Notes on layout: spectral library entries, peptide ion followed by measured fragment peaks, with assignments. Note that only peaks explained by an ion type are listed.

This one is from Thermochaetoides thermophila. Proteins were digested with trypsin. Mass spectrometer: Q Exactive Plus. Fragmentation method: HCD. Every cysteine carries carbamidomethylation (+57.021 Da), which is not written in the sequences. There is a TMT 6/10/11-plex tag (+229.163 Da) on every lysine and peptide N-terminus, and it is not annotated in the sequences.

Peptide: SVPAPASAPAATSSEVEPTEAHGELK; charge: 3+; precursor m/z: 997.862
110.070 5 H immonium
169.097 11 int. PA
230.169 8 whole tag
240.134 13 int. APA
317.201 13 b1
341.181 9 int. PAAT
376.275 14 y1
388.274 8 a2
399.186 4 int. PTEA
406.743 15 y5 2+
416.269 39 b2
489.358 11 y2
495.255 4 int. PAPASA
584.360 39 b4
596.826 6 y9-H2O 2+
605.834 35 y9 2+
618.398 7 y3
661.351 11 y10-H2O 2+
670.354 4 y10 2+
675.422 54 y4
752.451 13 b6
811.484 4 a7
812.481 33 y5
821.467 7 b7-H2O
839.480 22 b7
882.522 12 a8
883.520 24 y6
892.508 11 b8-H2O
910.518 100 b8
991.856 4 p-H2O 3+
1012.560 8 y7
1041.527 11 y18 2+
1078.611 11 b10
1113.610 9 y8
1149.643 17 b11
1192.647 4 y9-H2O
1204.606 5 y22 2+
1205.114 8 y22 2+ M+1
1210.660 82 y9
1250.695 8 b12
1288.654 6 y24 2+
1321.696 8 y10-H2O
1339.703 24 y10
1438.774 7 y11
1553.801 6 b15
1741.870 4 y14
1781.915 5 b17
ID confidence: almost certain